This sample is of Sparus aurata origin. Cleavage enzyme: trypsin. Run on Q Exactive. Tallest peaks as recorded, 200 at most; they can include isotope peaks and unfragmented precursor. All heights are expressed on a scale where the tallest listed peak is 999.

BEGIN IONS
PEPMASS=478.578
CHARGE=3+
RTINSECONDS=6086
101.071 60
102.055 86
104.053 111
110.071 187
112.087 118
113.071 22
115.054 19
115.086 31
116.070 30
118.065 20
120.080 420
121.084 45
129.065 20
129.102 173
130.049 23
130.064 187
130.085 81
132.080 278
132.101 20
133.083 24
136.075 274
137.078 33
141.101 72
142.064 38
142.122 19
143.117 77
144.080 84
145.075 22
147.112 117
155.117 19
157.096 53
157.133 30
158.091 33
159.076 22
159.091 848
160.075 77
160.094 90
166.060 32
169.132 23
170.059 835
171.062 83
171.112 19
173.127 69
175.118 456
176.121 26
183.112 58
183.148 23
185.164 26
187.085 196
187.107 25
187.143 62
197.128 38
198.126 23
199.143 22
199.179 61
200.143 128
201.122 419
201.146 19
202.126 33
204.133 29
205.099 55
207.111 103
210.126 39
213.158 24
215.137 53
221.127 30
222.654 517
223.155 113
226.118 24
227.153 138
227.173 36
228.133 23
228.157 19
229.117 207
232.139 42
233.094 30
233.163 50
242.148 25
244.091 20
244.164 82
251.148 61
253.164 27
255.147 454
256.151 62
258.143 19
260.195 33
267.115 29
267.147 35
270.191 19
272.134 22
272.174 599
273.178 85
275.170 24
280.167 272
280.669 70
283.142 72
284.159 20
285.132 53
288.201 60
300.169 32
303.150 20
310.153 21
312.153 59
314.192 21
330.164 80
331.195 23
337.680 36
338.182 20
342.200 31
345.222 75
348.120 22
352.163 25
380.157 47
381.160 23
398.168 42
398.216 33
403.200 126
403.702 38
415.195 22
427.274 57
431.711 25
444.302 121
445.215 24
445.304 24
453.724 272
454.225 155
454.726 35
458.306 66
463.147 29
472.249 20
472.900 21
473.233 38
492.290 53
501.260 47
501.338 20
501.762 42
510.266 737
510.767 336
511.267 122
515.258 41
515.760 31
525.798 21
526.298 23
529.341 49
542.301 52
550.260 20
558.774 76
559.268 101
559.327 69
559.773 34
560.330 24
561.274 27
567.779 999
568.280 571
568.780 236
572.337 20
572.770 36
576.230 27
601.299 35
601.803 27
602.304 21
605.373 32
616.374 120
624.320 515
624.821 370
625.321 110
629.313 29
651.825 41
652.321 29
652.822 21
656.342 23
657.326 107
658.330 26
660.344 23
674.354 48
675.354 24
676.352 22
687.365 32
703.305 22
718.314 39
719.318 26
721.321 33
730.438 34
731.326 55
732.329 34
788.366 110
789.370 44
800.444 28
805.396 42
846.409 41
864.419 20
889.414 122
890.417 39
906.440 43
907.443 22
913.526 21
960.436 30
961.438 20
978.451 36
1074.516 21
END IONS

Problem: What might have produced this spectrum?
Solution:
- WIDLTMDDIRR (firm, 99%)

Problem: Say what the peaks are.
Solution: 175.118 = y1, 444.302 = y3, 222.654 = y3²⁺, 559.327 = y4, 280.167 = y4²⁺, 674.354 = y5, 337.680 = y5²⁺, 805.396 = y6, 403.200 = y6²⁺, 906.440 = y7, 453.724 = y7²⁺, 510.266 = y8²⁺, 567.779 = y9²⁺, 624.320 = y10²⁺, 300.169 = b2, 415.195 = b3, 158.091 = y1-NH3, 314.192 = y2-NH3, 427.274 = y3-NH3, 542.301 = y4-NH3, 656.342 = y5-H2O, 657.326 = y5-NH3, 788.366 = y6-NH3, 889.414 = y7-NH3, 445.215 = y7-NH3²⁺, 501.260 = y8-H2O²⁺, 558.774 = y9-H2O²⁺, 559.268 = y9-NH3²⁺, 272.174 = a2, 472.900 = precursor-NH3³⁺, 187.143 = internal LT-CO, 197.128 = internal LT-H2O, 201.122 = internal ID-CO, 205.099 = internal TM-CO, 215.137 = internal LT, 229.117 = internal ID, 233.094 = internal TM, 270.191 = internal IR, 312.153 = internal DLT-H2O, 330.164 = internal DLT, 342.200 = internal IDL, 348.120 = internal TMD, 463.147 = internal TMDD, 104.053 = imm. M, 112.087 = imm. R-NH3, 159.091 = imm. W, 160.094 = imm. W isotope, 176.121 = y1 isotope, 202.126 = internal ID-CO isotope, 223.155 = y3²⁺ isotope, 273.178 = a2 isotope, 280.669 = y4²⁺ isotope, 338.182 = y5²⁺ isotope, 403.702 = y6²⁺ isotope, 445.304 = y3 isotope, 454.225 = y7²⁺ isotope, 454.726 = y7²⁺ 2nd isotope, 501.762 = y8-H2O²⁺ isotope, 510.767 = y8²⁺ isotope, 511.267 = y8²⁺ 2nd isotope, 559.773 = y9-NH3²⁺ isotope, 560.330 = y4 isotope, 568.280 = y9²⁺ isotope, 568.780 = y9²⁺ 2nd isotope, 624.821 = y10²⁺ isotope, 625.321 = y10²⁺ 2nd isotope, 658.330 = y5-NH3 isotope, 675.354 = y5 isotope, 789.370 = y6-NH3 isotope, 890.417 = y7-NH3 isotope, 907.443 = y7 isotope

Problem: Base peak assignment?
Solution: Assignment for m/z 567.779: y9²⁺, i.e. the last 9 residues (DLTMDDIRR), charge 2+.

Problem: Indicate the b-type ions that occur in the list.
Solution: b2 and b3.